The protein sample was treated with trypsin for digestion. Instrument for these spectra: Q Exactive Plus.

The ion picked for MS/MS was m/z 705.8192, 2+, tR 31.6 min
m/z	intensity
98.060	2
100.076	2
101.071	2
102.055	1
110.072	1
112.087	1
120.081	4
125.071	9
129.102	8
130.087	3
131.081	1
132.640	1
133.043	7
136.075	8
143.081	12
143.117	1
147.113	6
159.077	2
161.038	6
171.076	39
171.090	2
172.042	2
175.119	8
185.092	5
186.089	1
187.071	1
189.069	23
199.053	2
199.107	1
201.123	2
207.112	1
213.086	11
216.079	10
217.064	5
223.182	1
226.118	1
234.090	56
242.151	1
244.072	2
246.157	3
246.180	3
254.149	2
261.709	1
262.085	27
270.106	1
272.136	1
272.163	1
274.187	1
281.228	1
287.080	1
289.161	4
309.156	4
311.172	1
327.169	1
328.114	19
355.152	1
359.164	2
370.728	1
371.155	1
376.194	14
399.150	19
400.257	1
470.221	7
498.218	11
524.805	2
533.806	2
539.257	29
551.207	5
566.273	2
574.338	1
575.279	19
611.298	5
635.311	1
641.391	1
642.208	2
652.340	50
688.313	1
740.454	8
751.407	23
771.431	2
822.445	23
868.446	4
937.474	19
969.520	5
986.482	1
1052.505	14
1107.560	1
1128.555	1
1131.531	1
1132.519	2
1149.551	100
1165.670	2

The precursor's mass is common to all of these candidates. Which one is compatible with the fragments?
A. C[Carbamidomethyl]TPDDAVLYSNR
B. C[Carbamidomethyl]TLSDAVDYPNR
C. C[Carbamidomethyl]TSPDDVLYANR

Chosen: A (C[Carbamidomethyl]TPDDAVLYSNR). A count of matched b and y ions gives 12 for A, 5 for B and 5 for C.

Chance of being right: 99%
Explained peaks: 112.09 [immonium R-NH3], 133.04 [a1], 136.08 [immonium Y], 159.08 [int(DA-CO)], 175.12 [y1], 185.09 [int(PD-CO)], 187.07 [int(DA)], 199.11 [int(TP)], 213.09 [int(PD)], 234.09 [a2], 244.07 [b2-H2O], 262.09 [b2], 272.14 [y2-NH3], 289.16 [y2], 328.11 [int(PDD)], 359.16 [y3-NH3], 376.19 [y3], 399.15 [int(PDDA)], 498.22 [int(PDDAV)], 539.26 [y4], 566.27 [y10-H2O^2+], 575.28 [y10^2+], 611.30 [int(PDDAVL)], 635.31 [y5-NH3], 652.34 [y5], 751.41 [y6], 822.45 [y7], 937.47 [y8], 1052.51 [y9], 1131.53 [y10-H2O], 1132.52 [y10-NH3], 1149.55 [y10]